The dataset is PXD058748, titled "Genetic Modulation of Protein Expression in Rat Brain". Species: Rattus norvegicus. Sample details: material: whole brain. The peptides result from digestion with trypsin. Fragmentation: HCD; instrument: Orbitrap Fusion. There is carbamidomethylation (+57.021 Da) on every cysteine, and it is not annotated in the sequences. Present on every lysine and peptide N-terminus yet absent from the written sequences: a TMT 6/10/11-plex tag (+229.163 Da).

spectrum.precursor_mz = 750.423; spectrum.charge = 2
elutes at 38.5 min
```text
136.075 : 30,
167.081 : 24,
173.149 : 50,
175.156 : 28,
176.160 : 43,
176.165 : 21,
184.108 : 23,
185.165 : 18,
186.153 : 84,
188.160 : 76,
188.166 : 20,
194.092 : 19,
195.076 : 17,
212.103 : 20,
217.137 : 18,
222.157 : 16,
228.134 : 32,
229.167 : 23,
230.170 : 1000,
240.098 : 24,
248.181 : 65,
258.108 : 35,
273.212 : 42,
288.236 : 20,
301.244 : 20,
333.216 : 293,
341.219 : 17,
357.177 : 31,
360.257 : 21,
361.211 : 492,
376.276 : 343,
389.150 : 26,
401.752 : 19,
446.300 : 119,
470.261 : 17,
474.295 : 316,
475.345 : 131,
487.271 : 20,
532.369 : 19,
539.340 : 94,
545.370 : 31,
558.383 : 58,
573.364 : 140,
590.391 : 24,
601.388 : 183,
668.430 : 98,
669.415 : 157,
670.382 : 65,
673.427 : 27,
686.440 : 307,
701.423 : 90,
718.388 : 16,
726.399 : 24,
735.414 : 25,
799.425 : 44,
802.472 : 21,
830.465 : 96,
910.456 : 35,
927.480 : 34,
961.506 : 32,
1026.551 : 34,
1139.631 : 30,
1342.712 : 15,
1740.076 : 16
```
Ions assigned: tag ion (230.17), b1 (361.21), y1 (376.28), b2 (474.30), a1 (333.22), b3 (573.36), a2 (446.30), b5 (830.47), y2 (539.34), b4 (701.42), y3 (670.38), y4 (799.43), y5-NH3 (910.46), int. QE (258.11), y5 (927.48), y6 (1026.55), int. VQ (228.13), b6 (961.51), a3 (545.37), int. VQE (357.18), immonium Y (136.08), y7 (1139.63), a4 (673.43), int. QEM (389.15), int. QE-H2O (240.10), a5 (802.47), int. IVQE (470.26), int. IVQ (341.22)
Peptide: MIVQEMYK
Match confidence: near certain
Modifications: only the fixed ones
Elemental formula: C62[13C]8H116N12[15N]2O17S2
Matched intensity: 67%
Backbone bonds with an ion: 7 of 7
Protein: NCK interacting protein with SH3 domain (Nckipsd, D3ZWX4)
Residues: 754-761
Order not fixed by the main ion series: none